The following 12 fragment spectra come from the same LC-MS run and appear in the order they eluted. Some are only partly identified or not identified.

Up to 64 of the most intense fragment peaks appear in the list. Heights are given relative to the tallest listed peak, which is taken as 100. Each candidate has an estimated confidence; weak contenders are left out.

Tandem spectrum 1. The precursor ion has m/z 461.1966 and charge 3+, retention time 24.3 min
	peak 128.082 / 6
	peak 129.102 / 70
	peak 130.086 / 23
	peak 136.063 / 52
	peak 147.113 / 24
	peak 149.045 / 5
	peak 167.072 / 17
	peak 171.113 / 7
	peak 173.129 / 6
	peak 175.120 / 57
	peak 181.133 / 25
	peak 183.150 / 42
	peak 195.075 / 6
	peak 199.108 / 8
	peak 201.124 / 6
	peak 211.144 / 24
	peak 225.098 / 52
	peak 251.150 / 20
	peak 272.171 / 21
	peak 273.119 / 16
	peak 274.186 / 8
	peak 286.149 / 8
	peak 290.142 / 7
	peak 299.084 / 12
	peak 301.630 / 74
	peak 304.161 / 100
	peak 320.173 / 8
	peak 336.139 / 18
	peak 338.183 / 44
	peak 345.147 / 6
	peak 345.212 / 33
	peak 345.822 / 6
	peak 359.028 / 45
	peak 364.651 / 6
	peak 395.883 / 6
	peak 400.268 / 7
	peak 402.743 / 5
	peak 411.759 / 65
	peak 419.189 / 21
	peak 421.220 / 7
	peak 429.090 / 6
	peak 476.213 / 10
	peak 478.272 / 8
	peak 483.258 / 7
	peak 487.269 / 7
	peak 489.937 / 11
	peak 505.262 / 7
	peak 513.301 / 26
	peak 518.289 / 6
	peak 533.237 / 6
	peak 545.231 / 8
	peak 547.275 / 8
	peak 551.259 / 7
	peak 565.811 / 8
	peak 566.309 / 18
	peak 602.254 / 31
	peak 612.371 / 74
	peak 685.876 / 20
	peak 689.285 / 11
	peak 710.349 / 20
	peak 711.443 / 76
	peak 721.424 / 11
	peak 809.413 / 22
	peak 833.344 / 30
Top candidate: ISHLSGSGS[Phospho]GDER (almost certain)
Error: +0.6 ppm
Bond coverage: 6 of 12
Fragment assignments:
y2+	304.161
y6-H3PO4++	301.630
y1+	175.120
b3+	338.183
y6-H3PO4+	602.254
y9-H3PO4+	833.344
y3+	419.189
y5-H3PO4++	273.119
y7-H3PO4+	689.285
y4+	476.213
y2-H2O+	286.149
b3-H2O+	320.173
y5-H3PO4+	545.231
y7-H3PO4++	345.147
b2+	201.124
a2+	173.129

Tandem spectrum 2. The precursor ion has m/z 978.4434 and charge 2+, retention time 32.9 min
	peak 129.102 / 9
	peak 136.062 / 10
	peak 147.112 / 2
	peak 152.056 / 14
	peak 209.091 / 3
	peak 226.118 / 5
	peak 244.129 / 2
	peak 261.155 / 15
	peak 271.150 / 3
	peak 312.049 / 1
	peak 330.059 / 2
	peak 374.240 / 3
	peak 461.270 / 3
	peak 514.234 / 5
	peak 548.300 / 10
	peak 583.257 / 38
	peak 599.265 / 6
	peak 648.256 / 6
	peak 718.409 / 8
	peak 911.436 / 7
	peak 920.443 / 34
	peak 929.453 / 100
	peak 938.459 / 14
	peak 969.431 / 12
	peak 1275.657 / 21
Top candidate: NRENS[Phospho]PSSQSAGLSSINK (almost certain)
Error: -1.2 ppm
Bond coverage: 10 of 17
Fragment assignments:
parent-H3PO4++	929.453
b5-H3PO4+	583.257
y13+	1275.657
y2+	261.155
parent-H2O++	969.431
y5+	548.300
y1-H2O+	129.102
y7+	718.409
b12++	648.256
b12-H3PO4++	599.265
b4+	514.234
y3+	374.240
y4+	461.270
b2+	271.150
y2-NH3+	244.129
y1+	147.112

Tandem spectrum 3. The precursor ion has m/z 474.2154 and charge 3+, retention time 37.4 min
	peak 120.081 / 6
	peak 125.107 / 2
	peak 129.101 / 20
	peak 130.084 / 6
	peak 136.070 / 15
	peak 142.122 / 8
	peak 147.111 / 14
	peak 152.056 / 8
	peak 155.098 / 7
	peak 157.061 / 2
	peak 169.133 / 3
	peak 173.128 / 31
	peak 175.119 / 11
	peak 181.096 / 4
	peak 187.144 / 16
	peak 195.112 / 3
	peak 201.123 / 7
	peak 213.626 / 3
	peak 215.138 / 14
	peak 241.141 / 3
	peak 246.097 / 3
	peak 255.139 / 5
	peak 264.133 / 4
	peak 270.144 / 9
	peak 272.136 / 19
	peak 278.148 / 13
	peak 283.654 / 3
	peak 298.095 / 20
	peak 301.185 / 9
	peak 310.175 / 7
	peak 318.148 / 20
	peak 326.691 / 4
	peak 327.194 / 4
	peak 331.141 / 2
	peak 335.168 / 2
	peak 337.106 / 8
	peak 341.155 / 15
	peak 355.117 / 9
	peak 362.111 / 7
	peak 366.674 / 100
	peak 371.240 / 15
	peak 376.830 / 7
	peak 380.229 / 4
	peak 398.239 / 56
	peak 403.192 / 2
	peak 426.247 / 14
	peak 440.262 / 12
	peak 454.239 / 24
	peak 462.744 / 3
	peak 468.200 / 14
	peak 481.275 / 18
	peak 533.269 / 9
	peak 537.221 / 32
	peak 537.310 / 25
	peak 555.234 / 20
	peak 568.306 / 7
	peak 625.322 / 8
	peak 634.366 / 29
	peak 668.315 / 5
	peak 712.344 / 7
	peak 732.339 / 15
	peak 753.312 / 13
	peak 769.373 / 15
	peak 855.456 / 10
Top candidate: HC[Carbamidomethyl]GLSLSST[Phospho]PPGK (highly likely) or HC[Carbamidomethyl]GLSLSS[Phospho]TPPGK (less likely)
The peaks do not settle the modification site.
Error: +1.8 ppm
Bond coverage: 8 of 12
Fragment assignments, assuming the first:
y4+	398.239
b5-H2O+	537.221
b2+	298.095
b5+	555.234
y1-H2O+	129.101
y5-H3PO4+	481.275
b4+	468.200
y1+	147.111
y7+	753.312
y9-H3PO4+	855.456
y3+	301.185
b3+	355.117
b3-H2O+	337.106
y6-H3PO4+	568.306
y1-NH3+	130.084
b6+	668.315
y4-H2O+	380.229
y5-H3PO4++	241.141
internal C[Carbamidomethyl]GL	331.141

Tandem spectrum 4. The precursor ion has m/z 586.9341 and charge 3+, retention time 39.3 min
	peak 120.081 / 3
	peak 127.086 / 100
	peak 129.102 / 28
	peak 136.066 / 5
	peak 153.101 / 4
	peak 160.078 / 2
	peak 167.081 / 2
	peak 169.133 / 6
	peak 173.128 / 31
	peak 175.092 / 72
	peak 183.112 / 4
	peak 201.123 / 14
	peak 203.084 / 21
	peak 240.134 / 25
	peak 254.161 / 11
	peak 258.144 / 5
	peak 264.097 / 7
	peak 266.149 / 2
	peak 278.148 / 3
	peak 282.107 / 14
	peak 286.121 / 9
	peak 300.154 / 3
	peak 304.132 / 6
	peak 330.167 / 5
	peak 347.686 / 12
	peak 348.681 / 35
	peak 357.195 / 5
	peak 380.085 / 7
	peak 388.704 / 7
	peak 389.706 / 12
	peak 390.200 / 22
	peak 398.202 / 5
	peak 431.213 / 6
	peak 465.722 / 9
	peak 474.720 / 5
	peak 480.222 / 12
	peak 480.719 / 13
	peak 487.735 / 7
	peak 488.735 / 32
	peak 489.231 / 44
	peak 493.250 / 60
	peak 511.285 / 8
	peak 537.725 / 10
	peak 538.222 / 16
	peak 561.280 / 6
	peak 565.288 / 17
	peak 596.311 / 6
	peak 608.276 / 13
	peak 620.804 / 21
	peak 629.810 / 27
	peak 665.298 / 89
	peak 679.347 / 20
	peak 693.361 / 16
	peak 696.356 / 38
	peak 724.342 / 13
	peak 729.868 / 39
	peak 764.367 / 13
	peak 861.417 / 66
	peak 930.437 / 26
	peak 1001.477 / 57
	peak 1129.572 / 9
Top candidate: AMTVEKAS[Phospho]PVGDGNFR (almost certain)
Error: -0.2 ppm
Bond coverage: 7 of 15
Fragment assignments:
y6+	665.298
a2+	175.092
y8+	861.417
y4+	493.250
y10-H3PO4+	1001.477
y14-H3PO4++	729.868
internal TV-CO	173.128
y12-H3PO4++	629.810
y9-H3PO4+	930.437
internal EK-H2O	240.134
b2+	203.084
y13-H3PO4++	679.347
y11-H3PO4++	565.288
internal TV	201.123
y7+	764.367
y5+	608.276
y11-H3PO4+	1129.572
b3-H2O+	286.121
y9-H3PO4++	465.722
b3+	304.132
y8++	431.213
internal TVE	330.167
internal EK	258.144
internal TV-H2O	183.112
F immonium	120.081

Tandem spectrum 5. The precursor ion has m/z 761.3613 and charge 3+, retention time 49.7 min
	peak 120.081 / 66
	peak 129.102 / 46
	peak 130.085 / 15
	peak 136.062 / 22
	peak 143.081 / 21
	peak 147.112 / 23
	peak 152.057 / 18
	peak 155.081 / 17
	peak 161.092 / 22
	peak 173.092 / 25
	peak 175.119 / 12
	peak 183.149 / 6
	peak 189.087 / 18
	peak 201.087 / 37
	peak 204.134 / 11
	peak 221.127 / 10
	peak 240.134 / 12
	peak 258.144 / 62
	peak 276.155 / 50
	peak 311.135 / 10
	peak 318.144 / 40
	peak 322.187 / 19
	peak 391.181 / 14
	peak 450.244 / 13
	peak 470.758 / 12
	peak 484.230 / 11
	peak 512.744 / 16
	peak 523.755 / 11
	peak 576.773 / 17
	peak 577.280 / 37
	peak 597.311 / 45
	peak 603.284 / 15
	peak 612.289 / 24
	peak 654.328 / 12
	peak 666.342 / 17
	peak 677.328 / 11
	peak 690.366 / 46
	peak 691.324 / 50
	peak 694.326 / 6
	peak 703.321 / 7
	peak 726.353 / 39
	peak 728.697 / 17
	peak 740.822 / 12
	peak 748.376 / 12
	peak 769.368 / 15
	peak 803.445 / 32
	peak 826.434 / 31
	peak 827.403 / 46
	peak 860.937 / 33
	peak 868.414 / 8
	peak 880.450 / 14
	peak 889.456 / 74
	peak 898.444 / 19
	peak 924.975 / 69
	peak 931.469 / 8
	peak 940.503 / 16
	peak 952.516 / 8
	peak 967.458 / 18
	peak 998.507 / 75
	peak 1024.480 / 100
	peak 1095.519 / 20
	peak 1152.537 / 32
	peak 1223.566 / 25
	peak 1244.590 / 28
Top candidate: STFAGS[Phospho]PERESIHILSVDEK (almost certain)
Error: -0.3 ppm
Bond coverage: 9 of 19
Fragment assignments:
y18-H3PO4++	998.507
y16-H3PO4++	889.456
y17-H3PO4++	924.975
F immonium	120.081
y2-H2O+	258.144
y2+	276.155
b13-H3PO4++	691.324
y1-H2O+	129.102
y6+	690.366
b3-H2O+	318.144
y5+	577.280
y15-H3PO4++	860.937
y7+	803.445
y14++	826.434
b12-H3PO4+	1244.590
y1+	147.112
a2+	161.092
b2+	189.087
parent-H3PO4+++	728.697
y8+	940.503
y1-NH3+	130.085
y3+	391.181
y8++	470.758

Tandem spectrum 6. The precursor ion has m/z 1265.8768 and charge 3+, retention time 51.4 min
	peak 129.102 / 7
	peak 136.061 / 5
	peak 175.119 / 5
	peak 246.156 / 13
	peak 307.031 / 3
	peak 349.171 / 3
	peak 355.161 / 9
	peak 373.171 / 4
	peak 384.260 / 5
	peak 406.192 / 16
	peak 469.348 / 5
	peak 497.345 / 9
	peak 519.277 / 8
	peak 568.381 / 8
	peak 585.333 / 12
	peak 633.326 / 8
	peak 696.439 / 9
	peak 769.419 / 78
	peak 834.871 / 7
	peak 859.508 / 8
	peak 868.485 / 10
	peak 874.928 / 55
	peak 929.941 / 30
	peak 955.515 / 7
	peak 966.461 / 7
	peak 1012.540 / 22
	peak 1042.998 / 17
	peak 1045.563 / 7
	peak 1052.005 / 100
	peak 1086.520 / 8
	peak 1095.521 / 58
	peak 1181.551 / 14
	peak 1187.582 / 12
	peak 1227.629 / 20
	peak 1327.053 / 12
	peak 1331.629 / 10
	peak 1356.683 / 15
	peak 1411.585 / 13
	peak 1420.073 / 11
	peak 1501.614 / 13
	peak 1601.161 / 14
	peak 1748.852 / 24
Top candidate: VADSSSFDEDS[Phospho]SDALSPEQPASHESQGSVPSPLEAR (less likely) or VADSSS[Phospho]FDEDSSDALSPEQPASHESQGSVPSPLEAR (less likely) or VADSSSFDEDSS[Phospho]DALSPEQPASHESQGSVPSPLEAR (less likely) or VADSS[Phospho]SFDEDSSDALSPEQPASHESQGSVPSPLEAR (less likely)
The peaks do not settle the modification site.
Fragment assignments, assuming the first:
y20++	1052.005
y7+	769.419
y21++	1095.521
y17++	874.928
y17+	1748.852
y10+	1012.540
y12+	1227.629
y20-H2O++	1042.998
y13+	1356.683
y2+	246.156
y23++	1187.582
y5+	585.333
y8+	868.485
b4-H2O+	355.161
y21-H2O++	1086.520
y9+	955.515
y1+	175.119
b4+	373.171

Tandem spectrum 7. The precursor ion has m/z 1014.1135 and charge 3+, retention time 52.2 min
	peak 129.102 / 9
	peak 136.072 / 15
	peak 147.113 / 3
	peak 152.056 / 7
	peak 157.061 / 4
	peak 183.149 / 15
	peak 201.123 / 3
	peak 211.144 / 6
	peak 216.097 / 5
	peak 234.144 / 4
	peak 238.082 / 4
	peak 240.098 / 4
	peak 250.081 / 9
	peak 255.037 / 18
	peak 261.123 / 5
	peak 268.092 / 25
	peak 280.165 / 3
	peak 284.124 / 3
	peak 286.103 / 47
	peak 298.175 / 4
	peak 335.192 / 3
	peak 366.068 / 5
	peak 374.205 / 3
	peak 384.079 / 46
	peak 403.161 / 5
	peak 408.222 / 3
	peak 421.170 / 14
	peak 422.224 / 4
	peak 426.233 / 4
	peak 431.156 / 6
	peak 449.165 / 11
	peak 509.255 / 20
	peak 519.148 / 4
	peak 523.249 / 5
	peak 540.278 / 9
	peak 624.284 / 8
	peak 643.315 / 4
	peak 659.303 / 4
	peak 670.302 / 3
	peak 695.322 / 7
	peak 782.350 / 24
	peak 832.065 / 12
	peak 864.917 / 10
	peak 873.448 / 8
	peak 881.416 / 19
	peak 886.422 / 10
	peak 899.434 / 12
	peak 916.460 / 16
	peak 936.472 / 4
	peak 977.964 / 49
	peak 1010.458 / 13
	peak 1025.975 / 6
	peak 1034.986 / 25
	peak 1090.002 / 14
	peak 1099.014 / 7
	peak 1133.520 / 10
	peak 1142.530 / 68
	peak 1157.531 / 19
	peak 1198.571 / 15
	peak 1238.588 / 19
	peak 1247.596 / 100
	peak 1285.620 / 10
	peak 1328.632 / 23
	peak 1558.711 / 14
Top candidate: SS[Phospho]EYPISQNPEGLSADKFEVSADSSTSK (more likely than not) or S[Phospho]SEYPISQNPEGLSADKFEVSADSSTSK (less likely)
The peaks do not settle the modification site.
Fragment assignments, assuming the first:
y24++	1247.596
y22++	1142.530
y19++	977.964
b3-H3PO4+	286.103
b3+	384.079
y20++	1034.986
y8+	782.350
y5+	509.255
y11+	1157.531
y24-H2O++	1238.588
y9+	881.416
b2+	255.037
internal PI-CO	183.149
y21-H2O++	1090.002
y15+	1558.711
y10+	1010.458
b4-H3PO4+	449.165
y17++	864.917
y12+	1285.620
y25+++	886.422
y22-H2O++	1133.520
y1-H2O+	129.102
internal PISQN	540.278
y6+	624.284
y21++	1099.014
y7+	695.322
internal PI	211.144
y20-H2O++	1025.975
b3-H2O+	366.068
internal SQ	216.097
internal YP	261.123
y2+	234.144
y12++	643.315
b6-H3PO4+	659.303
internal PIS	298.175
internal PISQ	426.233
b2-H3PO4+	157.061
y4+	422.224
y3+	335.192
y1+	147.113
internal YPI	374.205
internal PEG	284.124
internal PIS-H2O	280.165
internal IS	201.123

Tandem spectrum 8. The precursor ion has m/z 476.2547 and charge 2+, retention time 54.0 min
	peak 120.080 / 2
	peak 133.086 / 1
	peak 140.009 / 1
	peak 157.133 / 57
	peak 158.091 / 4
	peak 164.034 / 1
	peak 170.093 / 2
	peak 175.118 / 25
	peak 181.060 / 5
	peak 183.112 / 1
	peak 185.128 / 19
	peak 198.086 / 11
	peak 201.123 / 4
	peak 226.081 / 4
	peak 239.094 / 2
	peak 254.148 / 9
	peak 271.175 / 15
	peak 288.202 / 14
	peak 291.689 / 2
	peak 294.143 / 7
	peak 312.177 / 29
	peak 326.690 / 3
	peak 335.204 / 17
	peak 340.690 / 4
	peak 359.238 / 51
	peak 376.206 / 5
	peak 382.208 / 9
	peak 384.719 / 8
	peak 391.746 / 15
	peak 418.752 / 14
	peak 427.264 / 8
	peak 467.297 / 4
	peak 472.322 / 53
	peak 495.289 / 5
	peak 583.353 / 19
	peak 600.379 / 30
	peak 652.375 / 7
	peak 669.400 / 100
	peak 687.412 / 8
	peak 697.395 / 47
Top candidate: ALS[Phospho]QLALR (almost certain)
Error: -0.2 ppm
Bond coverage: 6 of 7
Fragment assignments:
y6-H3PO4+	669.400
a2+	157.133
y4+	472.322
y3+	359.238
y5+	600.379
y1+	175.118
y5-NH3+	583.353
b2+	185.128
y6-H3PO4++	335.204
y7-H3PO4++	391.746
y2-NH3+	271.175
y2+	288.202
b4-H3PO4+	382.208
b3-H3PO4+	254.148
parent-H3PO4++	427.264
b5-H3PO4+	495.289
y1-NH3+	158.091

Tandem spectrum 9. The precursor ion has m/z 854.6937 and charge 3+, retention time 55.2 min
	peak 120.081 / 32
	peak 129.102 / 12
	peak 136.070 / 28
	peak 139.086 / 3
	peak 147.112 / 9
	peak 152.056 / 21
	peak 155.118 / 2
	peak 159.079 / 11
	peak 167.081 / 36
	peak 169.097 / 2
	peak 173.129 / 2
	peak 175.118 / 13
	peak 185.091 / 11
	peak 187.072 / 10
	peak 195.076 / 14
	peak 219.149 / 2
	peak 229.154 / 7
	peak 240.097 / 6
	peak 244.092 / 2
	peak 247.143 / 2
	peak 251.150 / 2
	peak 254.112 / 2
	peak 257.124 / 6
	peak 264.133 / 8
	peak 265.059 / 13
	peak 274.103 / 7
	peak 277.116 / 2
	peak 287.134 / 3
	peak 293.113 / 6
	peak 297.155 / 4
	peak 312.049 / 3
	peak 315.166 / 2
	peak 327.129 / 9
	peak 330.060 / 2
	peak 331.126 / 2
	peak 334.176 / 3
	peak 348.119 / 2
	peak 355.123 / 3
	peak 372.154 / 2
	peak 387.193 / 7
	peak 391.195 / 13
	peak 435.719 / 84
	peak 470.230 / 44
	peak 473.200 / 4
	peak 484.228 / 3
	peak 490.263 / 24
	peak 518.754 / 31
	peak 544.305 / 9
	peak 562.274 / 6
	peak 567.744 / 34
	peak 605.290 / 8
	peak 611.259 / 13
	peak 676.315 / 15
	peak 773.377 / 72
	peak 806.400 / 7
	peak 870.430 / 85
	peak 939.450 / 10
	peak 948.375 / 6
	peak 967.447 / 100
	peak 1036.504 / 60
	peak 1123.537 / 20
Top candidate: DASAQQDSYEFVSPS[Phospho]PPADVSER (almost certain)
Error: -0.1 ppm
Bond coverage: 12 of 22
Fragment assignments:
y8+	870.430
y8++	435.719
y7+	773.377
y10-H3PO4+	1036.504
y9-H3PO4++	470.230
internal SP-H2O	167.081
y10++	567.744
F immonium	120.081
y10-H3PO4++	518.754
y4+	490.263
y11-H3PO4+	1123.537
y6+	676.315
y1+	175.118
y3+	391.195
y11++	611.259
internal PS[Phospho]	265.059
a2+	159.079
internal SP	185.091
y9-H3PO4+	939.450
b2+	187.072
b4-H2O+	327.129
y5+	605.290
b3+	274.103
y7++	387.193
internal YE	293.113
internal QQ	257.124
b9-H2O+	948.375
y11-H3PO4++	562.274
b5+	473.200
y2-NH3+	287.134
internal FVS	334.176
internal QD	244.092
internal FV-CO	219.149
internal PA	169.097
internal EF	277.116
internal QDS	331.126
internal FV	247.143

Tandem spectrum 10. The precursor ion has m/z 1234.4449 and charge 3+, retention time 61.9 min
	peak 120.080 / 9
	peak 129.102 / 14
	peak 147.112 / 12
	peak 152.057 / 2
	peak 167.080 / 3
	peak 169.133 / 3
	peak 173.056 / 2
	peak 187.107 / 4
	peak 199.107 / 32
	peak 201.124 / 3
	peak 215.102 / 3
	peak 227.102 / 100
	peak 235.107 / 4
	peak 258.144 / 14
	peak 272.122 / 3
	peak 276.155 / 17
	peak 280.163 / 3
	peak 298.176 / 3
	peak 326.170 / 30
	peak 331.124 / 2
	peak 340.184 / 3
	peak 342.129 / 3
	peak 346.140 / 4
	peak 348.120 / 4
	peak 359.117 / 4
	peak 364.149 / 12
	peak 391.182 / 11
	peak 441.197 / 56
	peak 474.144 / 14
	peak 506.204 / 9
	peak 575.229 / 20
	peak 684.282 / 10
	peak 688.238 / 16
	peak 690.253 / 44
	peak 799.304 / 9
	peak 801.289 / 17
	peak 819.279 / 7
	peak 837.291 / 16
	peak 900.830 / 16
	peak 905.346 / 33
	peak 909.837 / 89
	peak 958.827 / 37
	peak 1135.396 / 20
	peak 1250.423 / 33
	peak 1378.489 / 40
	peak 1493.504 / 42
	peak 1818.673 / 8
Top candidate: FSEMMNNMGGDEDVDLPEVDGADDDSQDS[Phospho]DDEK (highly likely)
Error: -1.2 ppm
Bond coverage: 7 of 32
Fragment assignments:
internal PE	227.102
y17-H3PO4++	909.837
internal PEVD	441.197
y6-H3PO4+	690.253
y14-H3PO4+	1493.504
y13-H3PO4+	1378.489
y17++	958.827
y11-H3PO4+	1250.423
y8-H3PO4+	905.346
internal PE-CO	199.107
internal DLP	326.170
y5-H3PO4+	575.229
y10-H3PO4+	1135.396
y2+	276.155
b7-NH3+	837.291
y1-H2O+	129.102
y2-H2O+	258.144
b3+	364.149
y1+	147.112
y3+	391.182
y4+	506.204
F immonium	120.080
y17-H3PO4+	1818.673
b3-H2O+	346.140
internal SEM	348.120
internal DV-CO	187.107
internal GGDE	359.117
b2+	235.107
internal LPE	340.184
internal DV	215.102
internal VDG	272.122
internal GD	173.056
internal DSQ	331.124

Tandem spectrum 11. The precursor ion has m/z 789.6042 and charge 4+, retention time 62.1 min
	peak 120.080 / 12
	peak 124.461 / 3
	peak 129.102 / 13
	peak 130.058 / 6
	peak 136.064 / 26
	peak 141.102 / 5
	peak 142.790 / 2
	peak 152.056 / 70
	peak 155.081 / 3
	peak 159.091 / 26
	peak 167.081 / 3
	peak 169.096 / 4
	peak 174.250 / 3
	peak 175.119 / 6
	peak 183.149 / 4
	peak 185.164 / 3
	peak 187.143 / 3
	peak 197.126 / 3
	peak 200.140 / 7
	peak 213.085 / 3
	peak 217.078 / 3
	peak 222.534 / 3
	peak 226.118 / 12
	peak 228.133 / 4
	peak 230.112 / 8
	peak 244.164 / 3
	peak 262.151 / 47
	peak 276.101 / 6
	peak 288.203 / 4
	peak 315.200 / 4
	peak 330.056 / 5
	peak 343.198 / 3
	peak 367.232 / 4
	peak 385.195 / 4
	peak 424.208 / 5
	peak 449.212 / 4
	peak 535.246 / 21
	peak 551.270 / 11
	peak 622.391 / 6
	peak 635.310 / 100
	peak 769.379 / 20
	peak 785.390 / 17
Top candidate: ASALLFS[Phospho]SDEEDQWNIPASQTHLASDSR (about even) or ASALLFSS[Phospho]DEEDQWNIPASQTHLASDSR (about even)
The peaks do not settle the modification site.
Fragment assignments, assuming the first:
y12++	635.310
y2+	262.151
W immonium	159.091
y5+	535.246
y7+	785.390
F immonium	120.080
y10++	551.270
b3+	230.112
internal NI-CO	200.140
y1+	175.119
internal PA-CO	141.102
internal PA	169.096
a4+	315.200
internal NI	228.133
b4+	343.198

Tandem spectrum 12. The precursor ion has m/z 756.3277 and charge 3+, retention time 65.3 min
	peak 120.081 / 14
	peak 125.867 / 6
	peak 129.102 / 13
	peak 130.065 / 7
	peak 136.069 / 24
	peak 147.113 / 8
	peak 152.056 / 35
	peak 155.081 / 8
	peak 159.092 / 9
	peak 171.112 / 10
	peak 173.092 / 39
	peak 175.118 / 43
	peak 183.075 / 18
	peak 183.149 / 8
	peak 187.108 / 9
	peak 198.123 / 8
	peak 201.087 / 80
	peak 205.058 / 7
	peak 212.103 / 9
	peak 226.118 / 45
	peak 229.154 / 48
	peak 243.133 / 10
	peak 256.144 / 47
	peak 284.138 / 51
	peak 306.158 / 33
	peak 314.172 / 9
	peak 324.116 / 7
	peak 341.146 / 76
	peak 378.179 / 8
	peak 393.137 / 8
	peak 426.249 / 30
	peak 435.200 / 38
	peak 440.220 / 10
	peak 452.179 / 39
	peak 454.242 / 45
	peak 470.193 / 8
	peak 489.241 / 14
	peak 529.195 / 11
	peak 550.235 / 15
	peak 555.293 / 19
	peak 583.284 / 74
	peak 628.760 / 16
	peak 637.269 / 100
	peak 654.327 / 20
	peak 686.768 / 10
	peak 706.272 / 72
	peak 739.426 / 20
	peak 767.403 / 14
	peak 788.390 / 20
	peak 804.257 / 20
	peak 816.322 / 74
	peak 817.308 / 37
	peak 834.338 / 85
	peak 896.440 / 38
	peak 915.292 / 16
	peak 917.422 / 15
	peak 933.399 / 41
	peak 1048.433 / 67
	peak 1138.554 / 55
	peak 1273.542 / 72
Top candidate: EALPWGLEPQDVQS[Phospho]SDEMR (about even) or EALPWGLEPQDVQSS[Phospho]DEMR (about even)
The peaks do not settle the modification site.
Fragment assignments, assuming the first:
y5+	637.269
y7-H3PO4+	834.338
b2+	201.087
internal PQD	341.146
internal PWGLE	583.284
y11-H3PO4+	1273.542
y6-H3PO4+	706.272
y9-H3PO4+	1048.433
internal PW	284.138
internal PW-CO	256.144
internal PQ	226.118
internal LPWG	454.242
y1+	175.118
y8-H3PO4+	933.399
a2+	173.092
b8+	896.440
y3+	435.200
y2+	306.158
b6+	654.327
y6+	804.257
b2-H2O+	183.075
y7-NH3+	915.292
y4+	550.235
b7+	767.403
internal GL	171.112
internal LE	243.133
W immonium	159.092
b3+	314.172
internal PQ-CO	198.123

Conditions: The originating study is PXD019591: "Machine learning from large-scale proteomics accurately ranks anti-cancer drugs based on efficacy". This sample is of Homo sapiens origin. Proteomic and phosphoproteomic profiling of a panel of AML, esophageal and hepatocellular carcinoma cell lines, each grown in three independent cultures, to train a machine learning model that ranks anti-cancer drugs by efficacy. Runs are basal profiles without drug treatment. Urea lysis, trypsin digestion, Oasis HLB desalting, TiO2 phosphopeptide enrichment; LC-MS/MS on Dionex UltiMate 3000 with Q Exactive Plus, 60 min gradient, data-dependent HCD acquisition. Sample conditions: material: cancer cell line. Digestion protease: trypsin. Recorded on Q Exactive Plus.